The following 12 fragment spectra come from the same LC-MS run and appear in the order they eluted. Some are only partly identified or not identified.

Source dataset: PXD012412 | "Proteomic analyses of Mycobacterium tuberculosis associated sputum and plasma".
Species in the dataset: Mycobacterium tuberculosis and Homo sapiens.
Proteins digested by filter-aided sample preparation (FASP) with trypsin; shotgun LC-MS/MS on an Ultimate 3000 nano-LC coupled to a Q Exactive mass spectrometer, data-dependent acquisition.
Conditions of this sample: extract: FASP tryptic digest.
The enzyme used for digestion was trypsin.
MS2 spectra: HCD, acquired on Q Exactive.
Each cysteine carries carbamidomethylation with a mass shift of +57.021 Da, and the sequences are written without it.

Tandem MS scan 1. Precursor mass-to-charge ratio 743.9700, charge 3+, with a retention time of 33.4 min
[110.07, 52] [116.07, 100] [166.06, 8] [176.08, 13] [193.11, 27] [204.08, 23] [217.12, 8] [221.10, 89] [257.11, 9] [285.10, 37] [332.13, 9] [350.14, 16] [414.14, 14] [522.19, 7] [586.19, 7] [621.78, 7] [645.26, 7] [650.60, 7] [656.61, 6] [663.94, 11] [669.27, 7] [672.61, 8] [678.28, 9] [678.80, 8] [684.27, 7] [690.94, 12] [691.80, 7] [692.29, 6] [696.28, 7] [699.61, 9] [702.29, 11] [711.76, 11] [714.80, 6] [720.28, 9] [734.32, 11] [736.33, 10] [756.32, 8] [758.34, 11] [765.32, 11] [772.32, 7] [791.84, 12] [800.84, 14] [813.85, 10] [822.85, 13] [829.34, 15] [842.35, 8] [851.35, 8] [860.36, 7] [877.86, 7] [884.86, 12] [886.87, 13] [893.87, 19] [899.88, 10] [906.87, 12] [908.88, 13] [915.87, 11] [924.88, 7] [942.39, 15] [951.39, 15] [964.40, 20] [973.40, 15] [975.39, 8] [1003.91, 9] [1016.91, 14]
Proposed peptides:
  M[Oxidation]HEGDEGPGHHHKPGLGEGTP with a calcium ion in place of two protons (+37.947 Da) (unlocalised)	40%
Annotated peaks: 116.07 y1+, 221.10 b2-CH4SO+, 110.07 imm(H), 285.10 b2+, 964.40 y19-H2O++, 350.14 b3-CH4SO+, 973.40 y19++, 414.14 b3+, 822.85 y16++, 908.88 y18++, 886.87 b17-NH3++, 758.34 y15++, 899.88 y18-H2O++, 813.85 y16-H2O++, 257.11 a2+, 217.12 y2+, 586.19 b5+, 522.19 b5-CH4SO+

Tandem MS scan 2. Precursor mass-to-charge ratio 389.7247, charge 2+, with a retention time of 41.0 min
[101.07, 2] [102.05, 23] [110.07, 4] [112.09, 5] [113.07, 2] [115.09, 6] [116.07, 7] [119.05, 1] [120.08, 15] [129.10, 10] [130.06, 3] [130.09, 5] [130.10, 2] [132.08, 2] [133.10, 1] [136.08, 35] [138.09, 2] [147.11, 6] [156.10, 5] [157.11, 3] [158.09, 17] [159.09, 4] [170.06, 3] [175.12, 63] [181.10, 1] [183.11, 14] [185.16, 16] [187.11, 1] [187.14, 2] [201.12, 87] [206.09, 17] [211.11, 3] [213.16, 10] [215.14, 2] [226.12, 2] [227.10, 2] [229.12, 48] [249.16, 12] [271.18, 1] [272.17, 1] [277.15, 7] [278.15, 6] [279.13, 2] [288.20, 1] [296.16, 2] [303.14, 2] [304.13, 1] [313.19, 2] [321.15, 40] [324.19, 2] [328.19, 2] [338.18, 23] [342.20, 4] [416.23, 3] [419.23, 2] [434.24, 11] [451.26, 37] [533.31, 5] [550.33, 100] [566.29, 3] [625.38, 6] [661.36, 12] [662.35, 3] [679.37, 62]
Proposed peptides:
  VLFGFVP	60%
Annotated peaks: 679.37 y6+, 185.16 a2+, 120.08 imm(F), 213.16 b2+, 116.07 y1+, 566.29 y5+, 215.14 y2+, 419.23 y4+

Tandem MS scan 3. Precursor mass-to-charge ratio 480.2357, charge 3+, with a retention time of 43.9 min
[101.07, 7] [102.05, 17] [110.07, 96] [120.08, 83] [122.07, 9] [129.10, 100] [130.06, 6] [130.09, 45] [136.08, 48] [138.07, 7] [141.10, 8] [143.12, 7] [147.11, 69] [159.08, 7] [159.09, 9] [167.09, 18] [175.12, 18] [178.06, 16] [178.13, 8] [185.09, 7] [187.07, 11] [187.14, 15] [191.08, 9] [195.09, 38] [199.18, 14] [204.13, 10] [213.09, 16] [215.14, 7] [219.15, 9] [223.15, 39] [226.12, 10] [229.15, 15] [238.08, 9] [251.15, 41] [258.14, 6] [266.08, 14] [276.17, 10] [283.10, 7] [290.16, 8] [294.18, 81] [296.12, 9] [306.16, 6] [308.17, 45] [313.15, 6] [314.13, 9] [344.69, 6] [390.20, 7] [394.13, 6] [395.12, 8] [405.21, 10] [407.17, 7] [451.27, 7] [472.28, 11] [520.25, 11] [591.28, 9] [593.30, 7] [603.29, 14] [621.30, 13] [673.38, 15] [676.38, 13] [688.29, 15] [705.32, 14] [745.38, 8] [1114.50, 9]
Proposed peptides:
  LGHPDTLN[Ammonia-loss]QGEFK	45%
  LGHPDTLNQ[Ammonia-loss]GEFK	30%
Annotated peaks (best match): 129.10 y1-H2O+, 110.07 imm(H), 120.08 imm(F), 294.18 y2+, 147.11 y1+, 130.09 y1-NH3+, 308.17 b3+, 195.09 GH internal, 167.09 GH-CO internal, 102.05 imm(E), 213.09 PD internal, 187.14 TL-CO internal, 688.29 y6-NH3+, 705.32 y6+, 603.29 b6-H2O+, 621.30 b6+, 520.25 b5+, 187.07 GE internal, 405.21 y3-H2O+, 296.12 PDT-H2O internal, 591.28 y5-NH3+, 314.13 PDT internal, 1114.50 y10-NH3+, 290.16 b3-H2O+, 215.14 TL internal, 593.30 a6+, 143.12 a2+, 407.17 GHPD internal, 159.08 GE-CO internal, 283.10 N[Ammonia-loss]QG internal, 185.09 PD-CO internal, 101.07 imm(Q)

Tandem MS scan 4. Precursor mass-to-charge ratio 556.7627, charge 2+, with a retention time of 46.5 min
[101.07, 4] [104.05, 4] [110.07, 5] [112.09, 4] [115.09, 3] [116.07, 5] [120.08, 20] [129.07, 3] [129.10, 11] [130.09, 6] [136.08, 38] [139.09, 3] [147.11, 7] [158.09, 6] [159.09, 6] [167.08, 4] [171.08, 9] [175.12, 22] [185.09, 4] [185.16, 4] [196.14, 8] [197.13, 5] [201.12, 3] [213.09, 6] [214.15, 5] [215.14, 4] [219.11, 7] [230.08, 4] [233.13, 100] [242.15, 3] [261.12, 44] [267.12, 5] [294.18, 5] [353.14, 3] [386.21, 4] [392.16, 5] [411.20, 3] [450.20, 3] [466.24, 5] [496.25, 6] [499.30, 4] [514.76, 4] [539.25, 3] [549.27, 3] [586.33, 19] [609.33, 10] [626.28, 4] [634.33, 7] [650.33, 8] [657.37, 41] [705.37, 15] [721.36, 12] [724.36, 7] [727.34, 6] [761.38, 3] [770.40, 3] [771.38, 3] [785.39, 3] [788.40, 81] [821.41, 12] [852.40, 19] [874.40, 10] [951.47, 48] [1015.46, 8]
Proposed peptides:
  PYMASLQM[Oxidation]R	98%
Chemical formula: C47H77N13O14S2
Error: -4.1 ppm
Stretches of unproven order: S5-M8
Annotated peaks: 233.13 a2+, 788.40 y7-CH4SO+, 951.47 y8-CH4SO+, 261.12 b2+, 657.37 y6-CH4SO+, 136.08 imm(Y), 175.12 y1+, 586.33 y5-CH4SO+, 852.40 y7+, 721.36 y6+, 874.40 b8-CH4SO+, 1015.46 y8+, 650.33 y5+, 158.09 y1-NH3+, 392.16 b3+, 101.07 imm(Q), 104.05 imm(M), 112.09 imm(R-NH3), 386.21 y3-CH4SO+

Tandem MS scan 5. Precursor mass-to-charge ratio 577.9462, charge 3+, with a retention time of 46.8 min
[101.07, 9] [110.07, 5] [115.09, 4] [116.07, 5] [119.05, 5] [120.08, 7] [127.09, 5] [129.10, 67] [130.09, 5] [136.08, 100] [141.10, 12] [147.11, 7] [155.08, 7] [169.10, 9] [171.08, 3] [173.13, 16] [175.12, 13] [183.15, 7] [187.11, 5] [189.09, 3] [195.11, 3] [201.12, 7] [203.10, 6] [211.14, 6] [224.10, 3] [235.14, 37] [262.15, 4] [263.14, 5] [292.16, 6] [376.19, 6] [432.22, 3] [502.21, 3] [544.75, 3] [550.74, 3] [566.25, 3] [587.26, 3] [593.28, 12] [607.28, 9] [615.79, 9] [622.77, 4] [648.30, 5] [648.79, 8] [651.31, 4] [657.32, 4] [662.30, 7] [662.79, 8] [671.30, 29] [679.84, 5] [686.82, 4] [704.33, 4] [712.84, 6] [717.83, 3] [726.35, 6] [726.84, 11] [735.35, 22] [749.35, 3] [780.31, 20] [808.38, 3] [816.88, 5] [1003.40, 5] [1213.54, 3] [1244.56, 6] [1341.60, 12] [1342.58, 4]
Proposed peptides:
  MERAGPAGEEGGAREGR via the M+2 peak	35%
  TSFTSVSRSGGGGGGGFGR via the M+1 peak	5%
Annotated peaks (best match): 735.35 y15++, 175.12 y1+, 593.28 y12++, 726.84 y15-NH3++, 607.28 b13++, 648.79 y14-NH3++, 726.35 y15-H2O++, 648.30 y14-H2O++, 657.32 y14++, 544.75 y11++, 1213.54 b13+

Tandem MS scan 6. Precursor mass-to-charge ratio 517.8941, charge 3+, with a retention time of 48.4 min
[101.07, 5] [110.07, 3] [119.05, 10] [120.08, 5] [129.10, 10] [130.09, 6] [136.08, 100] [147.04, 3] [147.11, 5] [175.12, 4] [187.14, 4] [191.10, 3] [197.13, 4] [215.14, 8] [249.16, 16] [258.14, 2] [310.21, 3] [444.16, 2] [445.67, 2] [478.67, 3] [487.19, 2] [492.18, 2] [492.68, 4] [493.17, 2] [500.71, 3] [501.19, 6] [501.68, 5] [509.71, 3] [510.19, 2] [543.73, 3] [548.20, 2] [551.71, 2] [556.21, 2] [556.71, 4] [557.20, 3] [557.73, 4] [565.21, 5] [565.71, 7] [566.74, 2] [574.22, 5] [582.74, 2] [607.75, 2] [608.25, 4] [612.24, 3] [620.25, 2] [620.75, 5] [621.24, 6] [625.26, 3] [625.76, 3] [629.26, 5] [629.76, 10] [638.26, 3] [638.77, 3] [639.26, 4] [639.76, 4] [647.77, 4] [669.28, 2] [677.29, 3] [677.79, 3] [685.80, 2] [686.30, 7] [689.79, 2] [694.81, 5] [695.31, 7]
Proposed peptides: not identified

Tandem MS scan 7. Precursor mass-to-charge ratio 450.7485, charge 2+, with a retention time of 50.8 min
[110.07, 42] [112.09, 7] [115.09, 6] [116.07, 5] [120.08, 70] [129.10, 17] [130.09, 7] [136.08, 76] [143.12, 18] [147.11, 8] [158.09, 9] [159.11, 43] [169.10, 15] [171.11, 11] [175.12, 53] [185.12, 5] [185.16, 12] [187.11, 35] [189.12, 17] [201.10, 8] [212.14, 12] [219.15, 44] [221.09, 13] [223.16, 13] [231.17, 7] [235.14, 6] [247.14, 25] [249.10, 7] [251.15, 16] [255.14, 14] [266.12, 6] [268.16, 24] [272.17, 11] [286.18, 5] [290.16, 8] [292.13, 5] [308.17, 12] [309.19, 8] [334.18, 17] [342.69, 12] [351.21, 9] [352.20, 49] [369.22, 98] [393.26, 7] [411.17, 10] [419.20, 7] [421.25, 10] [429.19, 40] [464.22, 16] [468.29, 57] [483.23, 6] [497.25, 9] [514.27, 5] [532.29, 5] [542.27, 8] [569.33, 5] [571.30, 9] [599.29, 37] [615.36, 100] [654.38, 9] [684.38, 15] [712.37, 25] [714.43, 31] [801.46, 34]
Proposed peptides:
  YQHIGLVA	80%
Annotated peaks: 136.08 imm(Y), 110.07 imm(H), 429.19 b3+, 599.29 b5+, 712.37 b6+, 189.12 y2+, 684.38 a6+, 308.17 HIG internal, 171.11 y2-H2O+, 411.17 b3-H2O+, 421.25 HIGL internal, 571.30 a5+, 542.27 b4+, 292.13 b2+, 514.27 a4+

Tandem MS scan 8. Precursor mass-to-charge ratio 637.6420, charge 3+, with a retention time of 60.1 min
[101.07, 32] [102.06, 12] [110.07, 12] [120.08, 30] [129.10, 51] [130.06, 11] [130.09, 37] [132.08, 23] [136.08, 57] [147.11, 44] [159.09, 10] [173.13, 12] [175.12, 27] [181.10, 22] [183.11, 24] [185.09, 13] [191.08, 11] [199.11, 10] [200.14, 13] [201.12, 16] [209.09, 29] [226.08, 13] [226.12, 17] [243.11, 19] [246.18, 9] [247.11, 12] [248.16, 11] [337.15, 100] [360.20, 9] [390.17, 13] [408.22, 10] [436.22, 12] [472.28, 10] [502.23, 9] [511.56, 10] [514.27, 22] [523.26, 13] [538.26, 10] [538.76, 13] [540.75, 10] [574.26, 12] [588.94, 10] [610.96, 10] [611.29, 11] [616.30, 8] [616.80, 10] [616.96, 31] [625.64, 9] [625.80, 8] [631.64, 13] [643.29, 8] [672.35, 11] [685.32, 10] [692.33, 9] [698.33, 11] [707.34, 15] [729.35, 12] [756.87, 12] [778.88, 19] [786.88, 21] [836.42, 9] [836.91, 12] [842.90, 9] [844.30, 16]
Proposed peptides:
  EPQVYTLPPSRDELTK with a calcium ion in place of two protons (+37.947 Da) (unlocalised)	40%
Annotated peaks: 337.15 b3-H2O+, 136.08 imm(Y), 129.10 y1-H2O+, 147.11 y1+, 130.09 y1-NH3+, 101.07 imm(Q), 209.09 b2-H2O+, 778.88 y13++, 631.64 precursor-H2O+++, 729.35 y12++, 436.22 b4-H2O+, 102.06 a1+, 248.16 y2+, 540.75 y9++, 472.28 y4-H2O+, 199.11 a2+, 842.90 y14++

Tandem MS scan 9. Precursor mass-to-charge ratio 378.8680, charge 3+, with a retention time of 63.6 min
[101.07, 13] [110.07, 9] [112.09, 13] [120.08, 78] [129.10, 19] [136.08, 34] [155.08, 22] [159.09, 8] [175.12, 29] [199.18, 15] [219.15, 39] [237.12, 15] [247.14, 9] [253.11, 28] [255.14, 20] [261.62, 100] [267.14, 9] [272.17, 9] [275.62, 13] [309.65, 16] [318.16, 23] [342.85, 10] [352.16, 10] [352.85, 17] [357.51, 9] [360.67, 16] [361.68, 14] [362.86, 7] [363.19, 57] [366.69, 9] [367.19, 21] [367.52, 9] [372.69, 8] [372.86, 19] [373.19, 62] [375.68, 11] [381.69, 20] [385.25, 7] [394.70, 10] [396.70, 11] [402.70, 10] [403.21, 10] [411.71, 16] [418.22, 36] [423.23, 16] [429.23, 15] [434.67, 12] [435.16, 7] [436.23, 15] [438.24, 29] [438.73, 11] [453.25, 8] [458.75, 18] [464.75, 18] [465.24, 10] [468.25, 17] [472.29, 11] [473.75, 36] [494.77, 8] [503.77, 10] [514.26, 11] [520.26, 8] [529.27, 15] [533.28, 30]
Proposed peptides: unidentified

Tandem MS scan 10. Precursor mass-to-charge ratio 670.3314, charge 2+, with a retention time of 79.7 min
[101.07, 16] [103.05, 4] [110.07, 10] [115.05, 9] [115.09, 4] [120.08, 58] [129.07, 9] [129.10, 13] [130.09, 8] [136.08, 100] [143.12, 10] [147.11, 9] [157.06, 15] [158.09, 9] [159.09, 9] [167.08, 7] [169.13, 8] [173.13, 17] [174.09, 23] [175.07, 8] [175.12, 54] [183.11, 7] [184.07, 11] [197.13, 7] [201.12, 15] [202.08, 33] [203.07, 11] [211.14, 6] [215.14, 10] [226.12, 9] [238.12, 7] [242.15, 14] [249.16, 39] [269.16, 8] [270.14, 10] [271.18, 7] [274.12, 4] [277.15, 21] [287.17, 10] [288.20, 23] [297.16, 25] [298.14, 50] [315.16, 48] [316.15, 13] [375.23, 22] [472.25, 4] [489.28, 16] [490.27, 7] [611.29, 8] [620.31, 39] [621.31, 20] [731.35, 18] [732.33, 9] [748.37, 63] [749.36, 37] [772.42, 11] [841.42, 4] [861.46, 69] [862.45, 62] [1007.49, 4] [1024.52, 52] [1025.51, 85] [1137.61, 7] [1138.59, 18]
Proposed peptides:
  NSLFQQGM[Oxidation]RNK via the M+1 peak	99%
Chemical formula: C55H91N19O18S
Stretches of unproven order: N1-S2, F4-Q5, G7-N10
Annotated peaks: 120.08 imm(F), 1024.52 y8+, 298.14 b3-NH3+, 315.16 b3+, 749.36 y6+, 202.08 b2+, 297.16 b3-H2O+, 174.09 a2+, 621.31 y5+, 101.07 imm(Q), 129.10 y1-H2O+, 184.07 b2-H2O+, 287.17 a3+, 732.33 y6-NH3+, 147.11 y1+, 130.09 y1-NH3+, 1137.61 y9+

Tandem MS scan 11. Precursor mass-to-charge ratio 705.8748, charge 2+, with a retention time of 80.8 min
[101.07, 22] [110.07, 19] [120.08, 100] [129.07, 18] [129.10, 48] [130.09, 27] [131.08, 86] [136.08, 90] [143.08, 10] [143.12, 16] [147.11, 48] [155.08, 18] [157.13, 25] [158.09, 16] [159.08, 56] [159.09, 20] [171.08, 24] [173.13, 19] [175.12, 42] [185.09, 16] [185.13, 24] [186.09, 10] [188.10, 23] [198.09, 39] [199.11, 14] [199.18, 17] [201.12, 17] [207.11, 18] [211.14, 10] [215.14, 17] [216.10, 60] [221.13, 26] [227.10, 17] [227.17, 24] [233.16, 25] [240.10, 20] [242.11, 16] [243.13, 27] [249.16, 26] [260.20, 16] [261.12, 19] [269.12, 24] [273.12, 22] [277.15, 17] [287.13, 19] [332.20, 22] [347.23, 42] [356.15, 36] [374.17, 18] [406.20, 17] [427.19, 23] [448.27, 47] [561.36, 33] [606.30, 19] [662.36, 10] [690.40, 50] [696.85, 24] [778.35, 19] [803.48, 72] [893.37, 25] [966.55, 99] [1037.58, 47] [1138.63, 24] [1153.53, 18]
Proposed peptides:
  LEMAM[Oxidation]KELSTLK via the M+1 peak	75%
  LEM[Oxidation]AMKELSTLK via the M+1 peak	25%
Annotated peaks (best match): 690.40 y6+, 129.10 y1-H2O+, 147.11 y1+, 448.27 y4+, 561.36 y5+, 130.09 y1-NH3+, 243.13 b2+, 696.85 precursor-NH3++, 215.14 a2+, 260.20 y2+

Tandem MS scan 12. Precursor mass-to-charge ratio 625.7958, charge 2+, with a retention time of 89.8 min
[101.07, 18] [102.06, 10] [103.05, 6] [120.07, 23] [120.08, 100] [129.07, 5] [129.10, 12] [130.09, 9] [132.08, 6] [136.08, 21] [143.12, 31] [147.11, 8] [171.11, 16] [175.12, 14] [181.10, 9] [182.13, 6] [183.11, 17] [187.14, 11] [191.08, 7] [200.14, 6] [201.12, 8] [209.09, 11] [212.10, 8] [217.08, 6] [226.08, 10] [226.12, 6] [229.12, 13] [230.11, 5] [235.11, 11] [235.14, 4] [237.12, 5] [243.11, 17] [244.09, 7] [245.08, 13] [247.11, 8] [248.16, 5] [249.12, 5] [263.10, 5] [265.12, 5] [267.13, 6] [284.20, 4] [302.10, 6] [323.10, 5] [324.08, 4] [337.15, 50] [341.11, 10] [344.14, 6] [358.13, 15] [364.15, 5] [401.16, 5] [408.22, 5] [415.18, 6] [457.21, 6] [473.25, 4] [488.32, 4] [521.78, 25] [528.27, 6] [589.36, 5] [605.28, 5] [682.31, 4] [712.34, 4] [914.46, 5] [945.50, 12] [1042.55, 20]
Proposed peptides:
  GLIDEVNQDFT	75%
Annotated peaks: 120.08 imm(F), 143.12 a2+, 120.07 y1+, 101.07 imm(Q), 171.11 b2+, 102.06 y1-H2O+, 344.14 DEV internal, 528.27 b5+, 267.13 y2+, 249.12 y2-H2O+, 364.15 y3-H2O+, 284.20 b3+